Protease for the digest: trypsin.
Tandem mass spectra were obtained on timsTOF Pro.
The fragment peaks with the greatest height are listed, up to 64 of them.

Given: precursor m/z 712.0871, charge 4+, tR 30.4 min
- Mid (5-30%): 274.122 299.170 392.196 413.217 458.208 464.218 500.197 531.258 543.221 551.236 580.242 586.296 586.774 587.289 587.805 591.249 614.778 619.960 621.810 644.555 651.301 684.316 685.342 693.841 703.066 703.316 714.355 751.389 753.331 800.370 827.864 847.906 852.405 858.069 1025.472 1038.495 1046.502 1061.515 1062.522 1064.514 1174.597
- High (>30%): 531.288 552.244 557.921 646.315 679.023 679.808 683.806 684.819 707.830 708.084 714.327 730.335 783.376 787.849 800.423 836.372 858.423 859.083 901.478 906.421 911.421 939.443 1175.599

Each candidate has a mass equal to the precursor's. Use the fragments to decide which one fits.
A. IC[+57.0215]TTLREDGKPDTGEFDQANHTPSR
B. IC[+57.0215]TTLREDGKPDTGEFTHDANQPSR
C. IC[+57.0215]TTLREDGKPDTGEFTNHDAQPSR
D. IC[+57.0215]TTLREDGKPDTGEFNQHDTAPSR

D fits best. Per candidate, the matched b and y ions number 16 for A, 16 for B, 16 for C and 19 for D.

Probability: 99%
Annotation: 836.372 is y15^2 | 646.315 is y6 | 531.288 is y5 | 730.335 is y13^2 | 557.921 is y15^3 | 911.421 is y8 | 783.376 is y7 | 708.084 is precursor-NH3^4 isotope | 787.849 is y14^2 | 707.830 is precursor-NH3^4 | 679.808 is y12^2 | 684.819 is b12-H2O^2 | 413.217 is y4-NH3 | 858.069 is y23^3 | 827.864 is y15-NH3^2 | 586.774 is y10^2 | 693.841 is b12^2 | 458.208 is b4-H2O | 651.301 is y11^2 | 1174.597 is b10 | 392.196 is y7^2 | 274.122 is b2 | 1046.502 is b9 | 587.805 is b10^2 | 1025.472 is y9 | 500.197 is internal-PDTGE